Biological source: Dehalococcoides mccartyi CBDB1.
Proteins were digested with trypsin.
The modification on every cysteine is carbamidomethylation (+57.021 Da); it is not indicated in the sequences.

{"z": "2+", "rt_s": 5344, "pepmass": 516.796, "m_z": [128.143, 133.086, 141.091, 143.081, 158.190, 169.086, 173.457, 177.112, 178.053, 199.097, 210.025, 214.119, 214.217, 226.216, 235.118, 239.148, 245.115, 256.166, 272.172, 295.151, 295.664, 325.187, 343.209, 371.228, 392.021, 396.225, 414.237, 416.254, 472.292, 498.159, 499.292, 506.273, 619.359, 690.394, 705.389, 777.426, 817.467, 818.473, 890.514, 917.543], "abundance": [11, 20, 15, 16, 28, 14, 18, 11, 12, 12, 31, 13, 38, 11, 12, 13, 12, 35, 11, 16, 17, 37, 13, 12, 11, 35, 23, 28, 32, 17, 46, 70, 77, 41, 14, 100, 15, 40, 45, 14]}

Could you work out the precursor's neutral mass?
Take the m/z, subtract 1.00728, multiply what remains by 2, and you get 1031.577 Da.

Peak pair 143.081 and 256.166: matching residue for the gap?
Gap 113.085: leucine or isoleucine (L/I), residue mass 113.084.

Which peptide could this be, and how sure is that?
{"[Carbamyl]-VLSAIYAPR": "probable, 85%"}

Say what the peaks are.
b1+ = 143.081; b2+ = 256.166; y2+ = 272.172; b3-H2O+ = 325.187; y3+ = 343.209; b4-H2O+ = 396.225; b4+ = 414.237; y4+ = 506.273; y5+ = 619.359; y7+ = 777.426; y8+ = 890.514

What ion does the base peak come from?
m/z 777.426 is labelled y7+, which refers to the last 7 residues (SAIYAPR), charge 1+.

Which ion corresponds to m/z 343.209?
m/z 343.209 is identified as y3+, representing the last 3 residues (APR), charge 1+.

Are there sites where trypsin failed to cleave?
The peptide contains none.

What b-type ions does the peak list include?
b1, b2 and b4.